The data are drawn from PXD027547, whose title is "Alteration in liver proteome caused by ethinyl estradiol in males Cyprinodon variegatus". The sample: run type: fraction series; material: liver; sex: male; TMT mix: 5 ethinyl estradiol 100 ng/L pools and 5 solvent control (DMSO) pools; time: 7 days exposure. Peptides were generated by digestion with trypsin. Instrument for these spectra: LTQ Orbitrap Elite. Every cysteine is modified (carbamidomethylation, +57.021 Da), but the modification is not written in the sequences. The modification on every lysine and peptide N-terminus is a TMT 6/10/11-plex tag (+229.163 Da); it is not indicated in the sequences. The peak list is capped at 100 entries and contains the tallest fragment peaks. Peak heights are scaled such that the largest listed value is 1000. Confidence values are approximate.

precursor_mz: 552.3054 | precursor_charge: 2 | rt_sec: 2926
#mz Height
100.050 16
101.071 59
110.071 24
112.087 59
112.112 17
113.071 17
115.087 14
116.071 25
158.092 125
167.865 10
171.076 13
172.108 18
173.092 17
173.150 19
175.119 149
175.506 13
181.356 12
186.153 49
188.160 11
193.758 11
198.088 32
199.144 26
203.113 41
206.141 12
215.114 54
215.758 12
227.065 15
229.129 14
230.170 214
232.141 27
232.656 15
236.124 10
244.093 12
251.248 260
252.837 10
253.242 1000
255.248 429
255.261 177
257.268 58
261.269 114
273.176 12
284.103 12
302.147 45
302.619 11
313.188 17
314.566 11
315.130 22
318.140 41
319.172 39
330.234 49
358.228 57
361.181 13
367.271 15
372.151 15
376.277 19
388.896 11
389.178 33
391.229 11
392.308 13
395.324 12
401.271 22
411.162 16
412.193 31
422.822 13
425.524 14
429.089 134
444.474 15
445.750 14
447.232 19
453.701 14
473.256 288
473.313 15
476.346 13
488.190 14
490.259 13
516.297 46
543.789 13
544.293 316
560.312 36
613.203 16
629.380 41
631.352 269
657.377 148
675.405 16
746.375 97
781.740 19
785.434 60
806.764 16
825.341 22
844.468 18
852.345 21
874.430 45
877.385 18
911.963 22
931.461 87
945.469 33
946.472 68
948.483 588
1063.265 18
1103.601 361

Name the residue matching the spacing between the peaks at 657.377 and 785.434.
Taking the difference yields 128.057, in agreement with glutamine (Q), residue mass 128.059.

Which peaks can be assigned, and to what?
175.119 y1 +R, 232.141 y2 +G, 319.172 y3 +S, 447.232 y4 +Q, 560.312 y5 +L, 631.352 y6 +A, 746.375 y7 +D, 358.228 b1 +Q, 473.256 b2 +D, 544.293 b3 +A, 657.377 b4 +L, 785.434 b5 +Q, 158.092 y1-NH3, 215.114 y2-NH3, 302.147 y3-NH3, 330.234 a1, 516.297 a3, 629.380 a4, 543.789 p-NH3²⁺, 1103.601 p, 313.188 int. ALQ, 101.071 immonium Q, 112.087 immonium R-NH3, 230.170 cleaved tag

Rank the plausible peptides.
QDALQSGR
How sure: 99%

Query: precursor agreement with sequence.
m/z calculated: 552.3040. Resulting error: +2.6 ppm.